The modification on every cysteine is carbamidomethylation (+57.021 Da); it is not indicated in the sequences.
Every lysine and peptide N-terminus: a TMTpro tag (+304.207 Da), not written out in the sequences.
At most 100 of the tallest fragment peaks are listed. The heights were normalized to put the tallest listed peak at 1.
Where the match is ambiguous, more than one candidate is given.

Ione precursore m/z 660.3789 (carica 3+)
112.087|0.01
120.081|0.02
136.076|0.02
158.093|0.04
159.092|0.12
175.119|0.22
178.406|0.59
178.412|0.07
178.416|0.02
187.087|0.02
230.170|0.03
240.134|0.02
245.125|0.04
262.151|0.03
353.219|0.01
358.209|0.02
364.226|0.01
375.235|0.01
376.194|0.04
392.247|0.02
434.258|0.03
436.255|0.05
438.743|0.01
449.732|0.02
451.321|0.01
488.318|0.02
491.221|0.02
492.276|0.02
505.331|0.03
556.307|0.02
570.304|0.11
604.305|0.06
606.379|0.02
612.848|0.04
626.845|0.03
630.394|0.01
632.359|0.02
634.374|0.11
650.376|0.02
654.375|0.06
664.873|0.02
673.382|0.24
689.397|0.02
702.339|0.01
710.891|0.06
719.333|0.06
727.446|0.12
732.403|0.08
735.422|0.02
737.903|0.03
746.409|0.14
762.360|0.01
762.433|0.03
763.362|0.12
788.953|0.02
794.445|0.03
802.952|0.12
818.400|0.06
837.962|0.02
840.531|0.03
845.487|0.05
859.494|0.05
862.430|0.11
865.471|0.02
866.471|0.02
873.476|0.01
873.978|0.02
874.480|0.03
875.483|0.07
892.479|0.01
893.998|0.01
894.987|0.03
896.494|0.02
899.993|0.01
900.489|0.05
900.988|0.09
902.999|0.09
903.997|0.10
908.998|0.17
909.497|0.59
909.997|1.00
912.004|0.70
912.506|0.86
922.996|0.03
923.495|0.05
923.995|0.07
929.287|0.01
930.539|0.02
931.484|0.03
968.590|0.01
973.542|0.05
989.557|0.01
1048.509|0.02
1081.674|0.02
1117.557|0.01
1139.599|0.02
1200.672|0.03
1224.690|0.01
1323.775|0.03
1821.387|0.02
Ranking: no confident match
Measured neutral mass: 1978.115 Da

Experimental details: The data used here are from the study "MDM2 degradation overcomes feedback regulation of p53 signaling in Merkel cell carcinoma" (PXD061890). The sample originates from Homo sapiens. The digest was prepared with trypsin. Acquired on Orbitrap Fusion Lumos with HCD.